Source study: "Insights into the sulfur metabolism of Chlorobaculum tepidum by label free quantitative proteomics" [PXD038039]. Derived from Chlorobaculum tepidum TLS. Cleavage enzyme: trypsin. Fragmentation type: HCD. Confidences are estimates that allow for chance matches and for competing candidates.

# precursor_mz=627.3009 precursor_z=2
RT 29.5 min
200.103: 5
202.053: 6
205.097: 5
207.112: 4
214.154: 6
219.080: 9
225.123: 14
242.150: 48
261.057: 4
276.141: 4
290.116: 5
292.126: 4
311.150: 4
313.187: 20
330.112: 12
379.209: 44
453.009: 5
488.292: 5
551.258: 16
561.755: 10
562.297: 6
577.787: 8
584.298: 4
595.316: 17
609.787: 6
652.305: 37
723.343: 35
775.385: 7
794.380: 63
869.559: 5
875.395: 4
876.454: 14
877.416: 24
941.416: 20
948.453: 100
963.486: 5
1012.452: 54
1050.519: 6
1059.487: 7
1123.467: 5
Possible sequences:
* LQAM[+15.9949]AATGDGFR (confidence 0.99)
PTMs: oxidation on M4
Calculated mass: 1252.5870 Da
Mass error: +0.2 ppm
Bond coverage: 7 of 11
Fragment ions: {"int. QA": 200.103, "int. GF": 205.097, "a2": 214.154, "int. AM[+15.9949]": 219.080, "b2-17": 225.123, "b2": 242.150, "int. AM[+15.9949]A": 290.116, "b3": 313.187, "y3": 379.209, "y5": 551.258, "y11-18^2": 561.755, "y6": 652.305, "y7": 723.343, "y8": 794.380, "b9": 875.395, "y9-64": 877.416, "y9": 941.416, "y10-64": 948.453, "y10": 1012.452}